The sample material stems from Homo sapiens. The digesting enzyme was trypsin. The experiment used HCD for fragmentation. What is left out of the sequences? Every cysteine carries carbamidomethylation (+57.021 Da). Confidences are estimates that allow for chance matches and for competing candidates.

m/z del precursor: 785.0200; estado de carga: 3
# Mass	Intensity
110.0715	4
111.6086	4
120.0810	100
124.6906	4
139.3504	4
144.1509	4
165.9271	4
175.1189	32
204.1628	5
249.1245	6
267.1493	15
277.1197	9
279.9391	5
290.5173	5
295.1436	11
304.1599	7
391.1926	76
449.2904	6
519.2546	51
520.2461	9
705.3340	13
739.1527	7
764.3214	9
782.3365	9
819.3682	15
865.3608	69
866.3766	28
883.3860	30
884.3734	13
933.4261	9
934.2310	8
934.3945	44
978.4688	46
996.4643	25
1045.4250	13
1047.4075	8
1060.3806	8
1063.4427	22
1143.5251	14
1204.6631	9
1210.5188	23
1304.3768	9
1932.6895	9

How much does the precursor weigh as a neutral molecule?
The value is 2352.038 Da, the product of (m/z − 1.00728) and 3.

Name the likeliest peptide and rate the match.
DVHEDSVTIFFEN(deam)NWQSER, probability 98%

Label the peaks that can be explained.
* 120.0810 = immonium F
* 391.1926 = y3
* 865.3608 = b8-H2O
* 519.2546 = y4
* 978.4688 = b9-H2O
* 934.3945 = y7
* 175.1189 = y1
* 883.3860 = b8
* 996.4643 = b9
* 1210.5188 = y9
* 1063.4427 = y8
* 267.1493 = internal FF-CO
* 819.3682 = y6
* 1143.5251 = b10
* 1045.4250 = y8-H2O
* 705.3340 = y5
* 295.1436 = internal FF
* 782.3365 = b7
* 764.3214 = b7-H2O
* 277.1197 = internal FE
* 304.1599 = y2
* 249.1245 = internal FE-CO
* 110.0715 = immonium H

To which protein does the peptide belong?
RNA-binding protein FXR2 (FXR2, P51116), residues 32 to 50.

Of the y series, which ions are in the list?
y1, y2, y3, y4, y5, y6, y7, y8 and y9.

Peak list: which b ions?
b7, b8, b9 and b10.

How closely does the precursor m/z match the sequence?
The m/z calculates to 785.0171, so the error is +3.7 ppm.